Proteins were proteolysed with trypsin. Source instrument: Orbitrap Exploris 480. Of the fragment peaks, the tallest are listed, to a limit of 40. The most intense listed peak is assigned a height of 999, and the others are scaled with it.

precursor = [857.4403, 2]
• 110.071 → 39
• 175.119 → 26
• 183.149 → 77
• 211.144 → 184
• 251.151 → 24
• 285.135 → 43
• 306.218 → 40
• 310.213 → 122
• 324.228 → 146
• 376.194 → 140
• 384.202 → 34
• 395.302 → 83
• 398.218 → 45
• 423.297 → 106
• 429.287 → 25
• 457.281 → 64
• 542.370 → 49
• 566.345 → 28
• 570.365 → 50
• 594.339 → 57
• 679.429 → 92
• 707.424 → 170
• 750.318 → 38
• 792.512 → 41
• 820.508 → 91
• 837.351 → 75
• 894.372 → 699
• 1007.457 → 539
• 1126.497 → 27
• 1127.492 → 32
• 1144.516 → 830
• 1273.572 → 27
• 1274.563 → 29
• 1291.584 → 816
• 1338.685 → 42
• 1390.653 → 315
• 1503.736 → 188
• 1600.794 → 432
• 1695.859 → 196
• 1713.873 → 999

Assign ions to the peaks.
y1+ 175.119, y3+ 376.194, y6+ 750.318, y7+ 837.351, y8+ 894.372, y9+ 1007.457, y10+ 1144.516, y11+ 1291.584, y12+ 1390.653, y13+ 1503.736, y14+ 1600.794, b2+ 211.144, b3+ 324.228, b4+ 423.297, b5+ 570.365, b6+ 707.424, b7+ 820.508, b12+ 1338.685, y10-H2O+ 1126.497, y10-NH3+ 1127.492, y11-H2O+ 1273.572, y11-NH3+ 1274.563, b3-H2O+ 306.218, a2+ 183.149, a4+ 395.302, a5+ 542.370, a6+ 679.429, a7+ 792.512, parent+ 1713.873, int(HL) 251.151, int(FH) 285.135, int(PLV) 310.213, int(VFH) 384.202, int(FHL) 398.218, int(PLVF) 457.281, int(PLVFH) 594.339, immonium H 110.071

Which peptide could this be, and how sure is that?
LPLVFHLGSC[+57.0215]VDNSR
Assignment confidence: confident